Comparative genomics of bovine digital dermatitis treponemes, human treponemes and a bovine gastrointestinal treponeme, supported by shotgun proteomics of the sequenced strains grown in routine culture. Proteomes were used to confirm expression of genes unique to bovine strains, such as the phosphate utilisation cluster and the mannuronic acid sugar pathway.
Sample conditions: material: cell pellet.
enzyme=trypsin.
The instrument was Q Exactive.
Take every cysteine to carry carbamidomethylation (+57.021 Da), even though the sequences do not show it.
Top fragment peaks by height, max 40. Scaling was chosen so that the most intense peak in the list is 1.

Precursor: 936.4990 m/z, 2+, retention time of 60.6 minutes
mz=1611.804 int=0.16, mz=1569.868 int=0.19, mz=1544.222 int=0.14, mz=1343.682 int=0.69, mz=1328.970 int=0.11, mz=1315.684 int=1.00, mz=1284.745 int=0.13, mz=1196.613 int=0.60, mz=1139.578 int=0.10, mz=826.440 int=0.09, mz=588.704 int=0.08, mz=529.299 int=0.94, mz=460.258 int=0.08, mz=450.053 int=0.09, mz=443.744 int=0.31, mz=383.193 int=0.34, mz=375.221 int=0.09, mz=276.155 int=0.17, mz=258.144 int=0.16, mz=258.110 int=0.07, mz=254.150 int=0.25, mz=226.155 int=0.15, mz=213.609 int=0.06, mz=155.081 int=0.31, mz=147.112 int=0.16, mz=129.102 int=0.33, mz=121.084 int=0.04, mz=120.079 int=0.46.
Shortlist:
1. RLENLEAIAEGFPGVEK (0.90)
Modifications: none | Chemical formula: C83H134N22O27 | Bond coverage: 6 of 16 | Residues whose order the peaks leave open: R1-A7, I8-G11, P13-G14
Peak identities:
ion	m/z
y1	147.112
y2	276.155
y3	375.221
y5	529.299
b7	826.440
b11	1196.613
b12	1343.682
y1-H2O	129.102
y2-H2O	258.144
internal PG	155.081
internal PGV	254.150
internal PGVE	383.193
Imm-F	120.079